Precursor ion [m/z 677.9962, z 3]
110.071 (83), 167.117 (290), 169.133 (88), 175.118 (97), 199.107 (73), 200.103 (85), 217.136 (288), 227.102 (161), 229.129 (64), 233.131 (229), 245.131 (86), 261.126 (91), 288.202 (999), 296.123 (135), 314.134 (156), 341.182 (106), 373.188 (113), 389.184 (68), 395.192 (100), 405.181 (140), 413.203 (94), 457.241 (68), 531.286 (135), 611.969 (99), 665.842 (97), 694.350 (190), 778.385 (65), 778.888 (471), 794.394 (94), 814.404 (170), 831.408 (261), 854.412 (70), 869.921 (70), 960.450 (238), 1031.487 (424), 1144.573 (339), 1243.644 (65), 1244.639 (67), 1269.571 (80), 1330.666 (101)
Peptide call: M(+31.99)LQAPESVLAEHYQDLR 60% or other 40%
Observed mass: 2030.967 Da
Annotated peaks:
m/z 175.118: y1+
m/z 288.202: y2+
m/z 531.286: y4+
m/z 694.350: y5+
m/z 831.408: y6+
m/z 960.450: y7+
m/z 1031.487: y8+
m/z 1144.573: y9+
m/z 1243.644: y10+
m/z 1330.666: y11+
m/z 665.842: y11++
m/z 778.888: y13++
m/z 814.404: y14++
m/z 405.181: b3+
m/z 869.921: y15-NH3++
m/z 199.107: int PE-CO
m/z 200.103: int QA
m/z 227.102: int PE
m/z 296.123: int PES-H2O
m/z 314.134: int PES
m/z 413.203: int PESV
m/z 110.071: H immonium
m/z 1244.639: y10+ 13C

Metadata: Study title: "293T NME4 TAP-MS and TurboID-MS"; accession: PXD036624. Sampled organism(s): Homo sapiens. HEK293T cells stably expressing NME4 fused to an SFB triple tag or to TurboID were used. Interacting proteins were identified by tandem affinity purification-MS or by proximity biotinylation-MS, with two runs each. Digestion enzyme: trypsin. Mass spectrometer Q Exactive HF, fragmentation HCD.